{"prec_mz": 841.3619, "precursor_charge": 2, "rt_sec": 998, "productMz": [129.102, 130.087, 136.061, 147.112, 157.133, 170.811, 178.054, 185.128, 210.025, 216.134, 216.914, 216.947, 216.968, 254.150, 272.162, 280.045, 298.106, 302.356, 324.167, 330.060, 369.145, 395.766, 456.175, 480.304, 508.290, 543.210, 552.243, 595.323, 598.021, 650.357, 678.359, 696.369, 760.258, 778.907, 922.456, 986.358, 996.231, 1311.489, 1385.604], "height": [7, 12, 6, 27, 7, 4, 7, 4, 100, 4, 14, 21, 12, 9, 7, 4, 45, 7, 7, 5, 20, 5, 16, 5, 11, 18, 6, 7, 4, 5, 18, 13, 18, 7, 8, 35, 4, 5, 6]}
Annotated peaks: y1-H2O+ 129.102, y1-NH3+ 130.087, y1+ 147.112, a2+ 157.133, b2+ 185.128, b3-H2O+ 254.150, b3+ 272.162, y2+ 298.106, SVH internal 324.167, y3+ 369.145, y4+ 456.175, b5+ 508.290, y5+ 543.210, b6+ 595.323, b7-H2O+ 678.359, b7+ 696.369, y7+ 760.258, b9+ 922.456, y9+ 986.358, y12+ 1311.489
Candidate peptides:
  AISVHSTPEGC[Carbamidomethyl]SSAC[Trioxidation]K - 0.90
Calculated mass: 1680.7083 Da; Backbone bonds with an ion: 12 of 15; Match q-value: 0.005; From protein: Insulin-like growth factor 2 mRNA-binding protein 1 (IGF2BP1, Q9NZI8); Organism: Homo sapiens; Residues the ladder does not order: A1-I2, P8-E9, G10-C11

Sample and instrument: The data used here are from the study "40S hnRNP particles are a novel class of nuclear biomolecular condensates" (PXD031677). Organism of origin: Homo sapiens. Digestion of the proteins employed trypsin.